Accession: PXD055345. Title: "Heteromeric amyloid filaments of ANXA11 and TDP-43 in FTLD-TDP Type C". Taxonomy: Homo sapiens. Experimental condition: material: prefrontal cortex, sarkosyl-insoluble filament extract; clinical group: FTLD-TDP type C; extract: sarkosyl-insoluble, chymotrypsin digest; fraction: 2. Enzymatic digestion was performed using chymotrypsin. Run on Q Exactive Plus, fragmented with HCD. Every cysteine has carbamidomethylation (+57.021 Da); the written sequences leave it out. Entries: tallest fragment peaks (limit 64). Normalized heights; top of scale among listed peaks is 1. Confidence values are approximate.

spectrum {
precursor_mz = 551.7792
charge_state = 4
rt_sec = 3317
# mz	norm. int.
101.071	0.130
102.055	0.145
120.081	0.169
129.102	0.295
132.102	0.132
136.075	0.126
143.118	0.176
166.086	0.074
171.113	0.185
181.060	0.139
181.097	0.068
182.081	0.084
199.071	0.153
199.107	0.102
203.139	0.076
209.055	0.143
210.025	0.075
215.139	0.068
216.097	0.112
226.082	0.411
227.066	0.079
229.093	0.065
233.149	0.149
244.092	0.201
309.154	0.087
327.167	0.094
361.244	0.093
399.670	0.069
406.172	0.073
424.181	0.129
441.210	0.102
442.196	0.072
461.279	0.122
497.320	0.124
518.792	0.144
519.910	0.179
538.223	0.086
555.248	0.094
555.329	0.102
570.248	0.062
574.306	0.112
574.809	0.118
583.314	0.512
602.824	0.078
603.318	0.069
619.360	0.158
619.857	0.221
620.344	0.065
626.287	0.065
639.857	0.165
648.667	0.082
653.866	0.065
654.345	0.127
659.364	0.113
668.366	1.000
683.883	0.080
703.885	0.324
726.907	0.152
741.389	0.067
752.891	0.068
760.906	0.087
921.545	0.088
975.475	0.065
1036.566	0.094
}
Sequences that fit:
1. ENPTQNNAGLEDFERKKTL (confidence 0.99)
Mods: none; Precursor mass error: +0.3 ppm; Intensity explained: 66%; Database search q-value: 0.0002; From protein: cAMP-dependent protein kinase catalytic subunit beta (PRKACB, P22694); Location: 32-50; Taxon: Homo sapiens; Measured neutral mass: 2203.088 Da; Residues the ladder does not order: E1-N2, P3-T4, F13-K16
What each peak is:
m/z 101.071: imm. Q
m/z 102.055: a1
m/z 120.081: imm. F
m/z 132.102: y1
m/z 143.118: int(GL-CO)
m/z 171.113: int(GL)
m/z 181.097: int(PT-H2O)
m/z 199.107: int(PT)
m/z 215.139: y2-H2O
m/z 216.097: a2
m/z 226.082: b2-H2O
m/z 227.066: b2-NH3
m/z 229.093: int(NN)
m/z 233.149: y2
m/z 244.092: b2
m/z 309.154: int(PTQ-H2O)
m/z 327.167: int(PTQ)
m/z 361.244: y3
m/z 424.181: b4-H2O
m/z 441.210: int(NPTQ)
m/z 442.196: b4
m/z 461.279: y7²⁺
m/z 518.792: y8²⁺
m/z 555.248: int(PTQNN)
m/z 570.248: b5
m/z 574.306: y9-H2O²⁺
m/z 574.809: y9-H2O²⁺ iso1
m/z 583.314: y9²⁺
m/z 626.287: int(PTQNNA)
m/z 639.857: y10²⁺
m/z 654.345: y17³⁺
m/z 659.364: y11-H2O²⁺
m/z 668.366: y11²⁺
m/z 703.885: y12²⁺
m/z 760.906: y13²⁺
m/z 921.545: y7